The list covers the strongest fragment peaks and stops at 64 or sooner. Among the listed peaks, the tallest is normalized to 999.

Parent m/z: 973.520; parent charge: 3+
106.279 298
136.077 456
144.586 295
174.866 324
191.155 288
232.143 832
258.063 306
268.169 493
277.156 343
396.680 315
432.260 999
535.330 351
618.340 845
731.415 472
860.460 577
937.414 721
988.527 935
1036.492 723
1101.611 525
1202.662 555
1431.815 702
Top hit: YIDESSLEVPAVALTQTLQEIWSLGR 90%
Monoisotopic mass: 2917.5073 Da | Matched intensity: 75% | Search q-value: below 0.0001 | Protein's organism: Acididesulfobacillus acetoxydans | Measured neutral mass: 2917.538 Da
Assigned peaks:
106.279 298 ?
136.077 456 imm Y
144.586 295 ?
174.866 324 ?
191.155 288 ?
232.143 832 y2
258.063 306 ?
268.169 493 int VPA
277.156 343 b2
396.680 315 ?
432.260 999 y4
535.330 351 ?
618.340 845 y5
731.415 472 y6
860.460 577 y7
937.414 721 b8
988.527 935 y8
1036.492 723 b9
1101.611 525 y9
1202.662 555 y10
1431.815 702 ?

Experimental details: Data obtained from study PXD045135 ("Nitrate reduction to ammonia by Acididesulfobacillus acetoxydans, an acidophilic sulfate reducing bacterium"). The sample was sourced from Acididesulfobacillus acetoxydans. Sample conditions: strain: DSM 29876; material: cells; medium: anoxic basal medium with glycerol and yeast extract; time: mid-exponential phase; treatment: nitrate as electron acceptor (20 mM nitrate). The proteins were cleaved with trypsin. Precursors were fragmented using HCD; instrument: Orbitrap Exploris 480.